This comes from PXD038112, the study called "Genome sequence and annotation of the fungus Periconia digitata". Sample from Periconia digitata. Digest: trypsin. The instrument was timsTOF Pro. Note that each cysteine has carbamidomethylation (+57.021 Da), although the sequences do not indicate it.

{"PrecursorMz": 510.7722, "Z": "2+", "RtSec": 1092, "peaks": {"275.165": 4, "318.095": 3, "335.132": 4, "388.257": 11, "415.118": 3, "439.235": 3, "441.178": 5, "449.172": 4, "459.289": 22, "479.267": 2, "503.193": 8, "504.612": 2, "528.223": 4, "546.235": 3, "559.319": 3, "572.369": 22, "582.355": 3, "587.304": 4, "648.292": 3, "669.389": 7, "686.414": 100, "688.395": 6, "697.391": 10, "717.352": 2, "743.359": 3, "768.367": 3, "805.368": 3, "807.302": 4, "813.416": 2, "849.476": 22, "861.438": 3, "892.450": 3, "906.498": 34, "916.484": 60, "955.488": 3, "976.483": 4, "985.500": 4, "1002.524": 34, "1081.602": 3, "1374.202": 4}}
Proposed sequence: NGYNIAIGAK - 0.99
Modifications: none; Elemental formula: C45H73N13O14; Theoretical neutral mass: 1019.5400 Da; Mass error: -9.9 ppm; Matched intensity: 50%; Bonds covered: 5 of 9; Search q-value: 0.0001; Source protein: Uncharacterized protein (PDIGIT_LOCUS920, A0A9W4XJZ1); Location: 239-248; Species: Periconia digitata; Order not shown by the fragments: A6-K10
Fragment matches:
  335.132 b3
  449.172 b4
  459.289 y5
  572.369 y6
  669.389 y7-NH3
  686.414 y7
  849.476 y8
  906.498 y9